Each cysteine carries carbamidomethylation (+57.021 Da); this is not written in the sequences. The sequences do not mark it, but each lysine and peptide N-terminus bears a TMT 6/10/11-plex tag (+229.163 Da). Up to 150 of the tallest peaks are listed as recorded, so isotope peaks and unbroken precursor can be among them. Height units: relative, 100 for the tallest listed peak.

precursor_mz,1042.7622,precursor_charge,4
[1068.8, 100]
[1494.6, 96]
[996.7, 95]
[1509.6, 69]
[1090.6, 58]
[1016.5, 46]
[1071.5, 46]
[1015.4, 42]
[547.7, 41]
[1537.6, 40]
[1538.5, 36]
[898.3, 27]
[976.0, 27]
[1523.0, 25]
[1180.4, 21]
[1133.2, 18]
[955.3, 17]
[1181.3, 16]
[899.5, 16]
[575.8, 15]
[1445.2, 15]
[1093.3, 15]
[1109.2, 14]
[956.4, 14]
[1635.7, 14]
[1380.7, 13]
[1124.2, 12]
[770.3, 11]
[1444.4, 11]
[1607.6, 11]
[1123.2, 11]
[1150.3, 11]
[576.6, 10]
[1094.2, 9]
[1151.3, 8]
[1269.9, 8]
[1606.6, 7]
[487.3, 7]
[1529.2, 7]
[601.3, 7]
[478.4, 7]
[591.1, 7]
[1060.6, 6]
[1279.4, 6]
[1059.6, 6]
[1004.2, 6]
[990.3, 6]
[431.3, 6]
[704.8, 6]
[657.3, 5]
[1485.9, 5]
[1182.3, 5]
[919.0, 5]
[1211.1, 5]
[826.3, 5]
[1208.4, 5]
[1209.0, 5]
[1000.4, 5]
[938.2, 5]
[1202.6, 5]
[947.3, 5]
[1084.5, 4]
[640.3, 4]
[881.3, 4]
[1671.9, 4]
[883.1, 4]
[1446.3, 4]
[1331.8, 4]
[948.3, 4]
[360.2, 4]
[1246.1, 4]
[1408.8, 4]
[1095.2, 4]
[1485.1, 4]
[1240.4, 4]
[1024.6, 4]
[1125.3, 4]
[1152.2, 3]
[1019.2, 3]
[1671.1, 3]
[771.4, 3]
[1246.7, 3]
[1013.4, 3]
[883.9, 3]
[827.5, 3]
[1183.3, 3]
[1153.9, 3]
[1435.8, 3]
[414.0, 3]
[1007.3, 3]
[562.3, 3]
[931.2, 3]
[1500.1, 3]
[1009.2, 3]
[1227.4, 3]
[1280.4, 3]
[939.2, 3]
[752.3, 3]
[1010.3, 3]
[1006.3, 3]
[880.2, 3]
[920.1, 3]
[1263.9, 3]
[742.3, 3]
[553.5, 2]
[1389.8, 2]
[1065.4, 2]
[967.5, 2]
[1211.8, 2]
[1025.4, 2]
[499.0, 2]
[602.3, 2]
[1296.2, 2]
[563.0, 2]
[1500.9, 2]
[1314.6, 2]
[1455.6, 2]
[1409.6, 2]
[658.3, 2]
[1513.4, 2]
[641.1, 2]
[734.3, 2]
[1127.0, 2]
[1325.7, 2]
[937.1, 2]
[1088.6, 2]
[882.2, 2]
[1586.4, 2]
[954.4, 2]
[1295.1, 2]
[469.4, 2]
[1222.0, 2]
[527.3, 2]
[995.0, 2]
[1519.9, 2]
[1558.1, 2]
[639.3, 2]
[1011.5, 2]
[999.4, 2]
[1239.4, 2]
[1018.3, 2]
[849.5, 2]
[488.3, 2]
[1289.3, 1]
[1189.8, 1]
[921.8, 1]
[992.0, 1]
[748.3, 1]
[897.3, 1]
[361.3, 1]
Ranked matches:
#1 AGEP[+15.9949]GLQGPAGPP[+15.9949]GEKGEP[+15.9949]GDDGPSGAEGPP[+15.9949]GPQGLAGQR (low)
#2 AGEP[+15.9949]GLQGPAGPP[+15.9949]GEKGEPGDDGP[+15.9949]SGAEGPP[+15.9949]GPQGLAGQR (very low)
#3 AGEP[+15.9949]GLQGPAGP[+15.9949]P[+15.9949]GEKGEPGDDGPSGAEGPP[+15.9949]GPQGLAGQR (very low)
Positional isomers that this scan does not fully resolve.
Explained peaks, assuming the first:
ion	m/z
y3	360.2
y11++	547.7
y12++	575.8
b6-H2O	752.3
b6	770.3
b6 isotope	771.4
y8	826.3
y8 isotope	827.5
b7	898.3
b7 isotope	899.5
b8	955.3
y29+++ or y10	996.7
y33+++	1090.6
y11	1093.3
y11 isotope	1094.2
b10	1123.2
y12	1150.3
y12 isotope	1151.3
b11	1180.4
b11 isotope	1181.3
y13	1279.4
y13 isotope	1280.4
y27-H2O++ or b25++	1380.7
b27++	1445.2
y16 or y29++	1494.6
b28++	1509.6
y30++	1523.0
y32++	1607.6
y33++	1635.7

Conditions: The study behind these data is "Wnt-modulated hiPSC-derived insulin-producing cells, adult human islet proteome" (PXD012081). Origin (species): Homo sapiens. Recorded for this sample: run type: fraction series; material: hiPSC-derived pancreatic endocrine cells and adult pancreatic islets (mixed in TMT pool); extract: basic pH reversed-phase peptide fraction. The digest was prepared with trypsin. The instrument in this experiment was Orbitrap Fusion; ions were fragmented by CID. Fragments were measured at unit resolution, so match them within 0.5 m/z.